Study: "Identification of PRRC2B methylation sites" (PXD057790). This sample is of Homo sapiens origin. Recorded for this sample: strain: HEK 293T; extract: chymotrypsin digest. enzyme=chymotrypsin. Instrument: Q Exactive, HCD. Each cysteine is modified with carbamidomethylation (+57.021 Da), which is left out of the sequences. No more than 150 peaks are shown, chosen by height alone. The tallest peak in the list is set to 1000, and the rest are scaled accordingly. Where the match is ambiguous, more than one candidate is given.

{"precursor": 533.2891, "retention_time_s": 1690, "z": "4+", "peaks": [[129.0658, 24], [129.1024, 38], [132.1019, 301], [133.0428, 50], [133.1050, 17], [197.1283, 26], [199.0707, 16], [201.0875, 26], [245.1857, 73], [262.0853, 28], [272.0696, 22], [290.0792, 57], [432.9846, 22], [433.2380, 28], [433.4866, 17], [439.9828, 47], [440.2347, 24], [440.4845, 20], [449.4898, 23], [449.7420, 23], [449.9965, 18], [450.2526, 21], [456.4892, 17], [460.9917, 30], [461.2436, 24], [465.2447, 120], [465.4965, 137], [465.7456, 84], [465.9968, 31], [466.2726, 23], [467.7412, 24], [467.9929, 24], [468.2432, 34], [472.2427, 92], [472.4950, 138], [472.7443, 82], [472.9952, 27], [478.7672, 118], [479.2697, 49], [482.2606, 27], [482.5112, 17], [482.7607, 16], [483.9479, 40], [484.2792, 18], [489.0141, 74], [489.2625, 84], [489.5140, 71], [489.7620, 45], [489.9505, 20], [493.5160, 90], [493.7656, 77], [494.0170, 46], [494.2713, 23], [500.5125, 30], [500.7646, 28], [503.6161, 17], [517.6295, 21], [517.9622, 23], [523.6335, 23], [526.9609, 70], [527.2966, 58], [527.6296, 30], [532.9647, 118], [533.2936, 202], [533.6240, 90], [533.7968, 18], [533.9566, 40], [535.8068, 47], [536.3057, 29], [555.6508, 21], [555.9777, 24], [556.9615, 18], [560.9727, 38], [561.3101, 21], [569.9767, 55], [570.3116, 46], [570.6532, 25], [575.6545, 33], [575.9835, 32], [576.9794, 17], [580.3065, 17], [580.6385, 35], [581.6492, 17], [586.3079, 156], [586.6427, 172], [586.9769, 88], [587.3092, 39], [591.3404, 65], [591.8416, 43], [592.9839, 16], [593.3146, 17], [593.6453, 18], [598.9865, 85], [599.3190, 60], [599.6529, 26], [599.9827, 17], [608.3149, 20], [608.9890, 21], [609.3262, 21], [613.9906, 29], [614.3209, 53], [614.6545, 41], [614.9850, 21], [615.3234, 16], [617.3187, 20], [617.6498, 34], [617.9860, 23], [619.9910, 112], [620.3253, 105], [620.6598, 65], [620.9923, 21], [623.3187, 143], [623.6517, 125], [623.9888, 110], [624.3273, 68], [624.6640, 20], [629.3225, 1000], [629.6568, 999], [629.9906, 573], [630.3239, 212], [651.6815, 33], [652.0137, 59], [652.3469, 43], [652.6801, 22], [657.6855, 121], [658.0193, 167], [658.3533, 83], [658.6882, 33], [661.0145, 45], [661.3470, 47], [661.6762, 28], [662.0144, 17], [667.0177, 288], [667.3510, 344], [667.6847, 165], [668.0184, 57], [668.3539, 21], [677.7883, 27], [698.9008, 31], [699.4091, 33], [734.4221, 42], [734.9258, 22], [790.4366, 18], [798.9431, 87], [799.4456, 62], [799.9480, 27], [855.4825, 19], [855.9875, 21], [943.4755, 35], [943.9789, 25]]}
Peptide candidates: {"SERIRGTVGPKSKAECEIL": "99%"}
Formula: C89H156N28O30S
Monoisotopic mass: 2129.1263 Da
Intensity explained: 51%
Bond coverage: 10 of 18
Protein's organism: Homo sapiens
Measured neutral mass: 2129.127 Da
Peak assignments: 132.1019 y(1), 133.0428 immonium C(cam), 133.1050 y(1) 13C, 199.0707 b(2)-H2O, 201.0875 internal-AE, 245.1857 y(2), 262.0853 internal-EC-CO, 272.0696 internal-EC-H2O, 290.0792 internal-EC, 450.2526 b(8)^2+, 466.2726 b(13)^3+, 478.7672 b(9)^2+, 479.2697 y(17)^4+, 489.9505 b(14)^3+, 586.3079 b(16)^3+, 586.6427 b(16)^3+ 13C, 586.9769 b(16)^3+ 13C2, 587.3092 b(16)^3+ 13C3, 591.3404 b(11)^2+, 591.8416 b(11)^2+ 13C, 629.3225 b(17)^3+, 629.6568 b(17)^3+ 13C, 629.9906 b(17)^3+ 13C2, 630.3239 b(17)^3+ 13C3, 667.0177 b(18)^3+, 667.3510 b(18)^3+ 13C, 667.6847 b(18)^3+ 13C2, 668.0184 b(18)^3+ 13C3, 698.9008 b(13)^2+, 734.4221 b(14)^2+, 734.9258 b(14)^2+ 13C, 790.4366 b(15)-NH3^2+, 798.9431 b(15)^2+, 799.4456 b(15)^2+ 13C, 799.9480 b(15)^2+ 13C2, 943.4755 b(17)^2+, 943.9789 b(17)^2+ 13C